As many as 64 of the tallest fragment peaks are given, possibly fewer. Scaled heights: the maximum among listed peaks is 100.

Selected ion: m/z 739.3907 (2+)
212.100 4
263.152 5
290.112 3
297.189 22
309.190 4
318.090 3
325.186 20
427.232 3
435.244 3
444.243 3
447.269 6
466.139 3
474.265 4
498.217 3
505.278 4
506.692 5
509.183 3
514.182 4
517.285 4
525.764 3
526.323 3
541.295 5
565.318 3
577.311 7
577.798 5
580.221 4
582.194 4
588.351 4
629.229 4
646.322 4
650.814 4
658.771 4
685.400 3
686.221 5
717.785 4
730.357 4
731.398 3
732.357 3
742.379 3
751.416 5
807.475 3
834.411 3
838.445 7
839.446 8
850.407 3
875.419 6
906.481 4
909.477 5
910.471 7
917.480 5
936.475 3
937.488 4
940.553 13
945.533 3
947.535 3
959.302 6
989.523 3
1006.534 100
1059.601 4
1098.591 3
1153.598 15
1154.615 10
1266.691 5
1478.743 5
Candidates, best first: {"(+26.02)-QGIFPASYVQVSR": "90%"}
Modified residues: an acetaldehyde adduct on the N-terminus; Error: -3.8 ppm; Protein's organism: Homo sapiens; Neutral mass: 1476.767 Da
Fragment annotation: y9 = 1006.534; a3 = 297.189; b3 = 325.186; y10 = 1153.598; y7 isotope = 839.446; y7 = 838.445; y10++ = 577.311; y6 = 751.416; y8 = 909.477; y11 = 1266.691; int PASYVQ = 646.322; y5 = 588.351; b2 = 212.100; b9 = 989.523

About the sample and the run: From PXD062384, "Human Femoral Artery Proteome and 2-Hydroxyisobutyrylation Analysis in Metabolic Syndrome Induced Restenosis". The sample originates from Homo sapiens. Digest: trypsin. Mass spectrometer: timsTOF Pro. The software merged each recognised isotope cluster into one peak at charge 1.